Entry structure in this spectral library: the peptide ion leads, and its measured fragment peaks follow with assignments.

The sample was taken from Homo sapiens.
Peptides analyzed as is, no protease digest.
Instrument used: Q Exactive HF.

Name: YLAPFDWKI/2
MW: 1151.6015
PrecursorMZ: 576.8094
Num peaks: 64
83.6950 16
83.7092 24
83.7157 9
84.0815 9 imm. K-17
86.0972 72 imm. L/I
91.0551 4
104.7330 4
105.1835 4
118.0868 11
120.0813 57 imm. F
127.0396 4
129.1028 26
130.7697 8
130.7803 11
130.7919 26
130.8037 21
132.1024 13 y1
136.0762 96 imm. Y
141.1023 4
143.0818 5
143.1181 5
157.1341 13
159.0923 8 imm. W
169.1341 4
173.1293 7
182.0819 3
189.1243 3
197.1292 3
199.1809 8
201.1241 3
207.8670 3
219.1345 3
233.1653 6
249.1605 100 a2
252.2482 3
260.1976 8 y2
265.1558 3
277.1554 70 b2
298.1561 6
303.4838 5
315.1830 5 WK internal
348.1929 4 b3
355.0716 5
360.1561 31 PFD internal
392.2964 4
410.3062 14
431.1945 5 APFD internal
446.2773 16 y3
455.2601 3
518.2417 9
523.1841 8
546.2357 10 PFDW internal
561.3045 5 y4
589.2784 7
617.2716 9
674.3331 11 PFDWK internal
708.3820 5
745.3679 7
805.4263 67 y6
865.3797 5
876.4673 39 y7
908.5118 14
968.4869 4
989.5464 3 y8
Reliability: firm

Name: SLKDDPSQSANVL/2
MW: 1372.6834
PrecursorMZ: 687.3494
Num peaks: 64
100.1127 13
101.0715 5 imm. Q
104.7356 4
105.1731 4
105.3256 3
129.1027 29
130.7125 6
130.7256 18
130.7382 38
130.7513 18
132.1023 5 y1
159.0763 4 SA internal
173.1288 22 a2
186.0879 6 AN internal
186.1240 15 NV-28 internal
201.1238 11 b2
214.1194 13 NV internal
231.1708 17 y2
244.1298 2 KD internal
273.1196 14 SAN internal
285.1559 3 ANV internal
313.1515 4 PSQ internal
344.1815 3
359.1570 7 KDD internal
372.1881 12 SANV internal
413.7111 3
427.2055 4 b8-18^2
451.2629 2
479.7285 9 b9^2
515.2256 4
516.2274 21
522.9417 8
522.9808 3
559.2731 33 b5
585.2626 11 PSQSAN internal
627.1429 3
652.3155 2
678.8303 5 parent-17^2
684.3338 8
726.3593 3
743.3566 6 b7
743.3664 5
815.4242 6 y8
829.3679 5
844.4224 5
853.4031 3 b8-18
871.4152 29 b8
940.4390 24 b9-18
943.4099 11
958.4471 5 b9
973.4608 7
1011.4666 26 b10-18
1029.4827 15 b10
1031.5680 3
1042.4741 7
1125.5203 8 b11-18
1126.5001 4 b11-17
1143.5295 100 b11
1197.5741 4
1213.5889 4
1224.5884 3 b12-18
1242.5990 65 b12
1334.7006 3
1334.7975 7
Reliability: firm

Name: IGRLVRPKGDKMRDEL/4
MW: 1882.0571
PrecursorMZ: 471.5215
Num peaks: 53
130.7156 3
130.7363 6
130.7497 5
132.1018 1 y1
133.0861 5
155.0706 2
177.1120 2
185.1285 1
199.1440 3
217.1073 1
227.1024 1
227.1757 1
243.1343 1 y2-18
258.1095 1
261.1327 2
274.1764 2
296.1017 2
305.1594 2
312.2277 3
348.2373 2 b6^2
359.1559 1
365.2270 2
367.1950 1
431.7481 2
434.4888 1
444.0016 2
455.2487 23
461.0178 1
503.3029 1 b13^3
522.9653 1
532.2711 2 y4
569.9898 1
593.2015 2
663.3108 2 y5
791.4015 1 y6
811.9669 4 b14^2
941.4566 2
943.6136 2
1075.0671 1
1079.2653 1
1092.6610 10 b10
1220.7571 6 b11
1334.6367 1
1622.9224 11 b14
1723.9698 7 a15
1735.9292 3
1743.1974 2
1751.9626 27 b15
1769.9829 31 y15
1837.0569 11
1865.0496 21
1866.2887 1
1883.0604 100 parent
Reliability: firm

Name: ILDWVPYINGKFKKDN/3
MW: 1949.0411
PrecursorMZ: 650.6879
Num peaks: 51
159.0918 3 imm. W
159.3206 1
199.1703 1
199.1807 17 a2
210.6066 1
227.1760 6 b2
233.1286 3 PY-28 internal
258.1602 2
261.1237 4 PY internal
274.1188 3 DW-28 internal
284.1030 2
302.1135 14 DW internal
342.2022 6 b3
374.2076 1 PYI internal
376.1829 2 y3
401.1819 4 DWV internal
415.1979 5 LDW internal
500.2871 2 a4
504.2783 1 y4
514.2662 2 LDWV internal
528.2841 2 b4
532.2983 2 y9^2
538.8190 1
596.8304 1
605.3356 1
613.8267 1 y10^2
627.3520 1 b5
633.3363 1 y5-18
734.4668 1
761.0979 1
854.4297 1
910.4651 1 y15-17^2
918.9847 2 y15^2
919.4833 4 y15^2 M+1
933.4818 2 y8-17
950.5029 6 y8
1019.6238 1
1046.5571 1 y9-17
1063.5854 5 y9
1076.6201 2
1191.6469 6
1226.6475 2 y10
1306.6699 25 y11-17
1323.7058 100 y11
1329.0286 1
1335.3851 2
1405.7484 5 y12-17
1422.7715 17 y12
1608.8442 5 y13
1645.1410 1
1723.8782 25 y14
Reliability: firm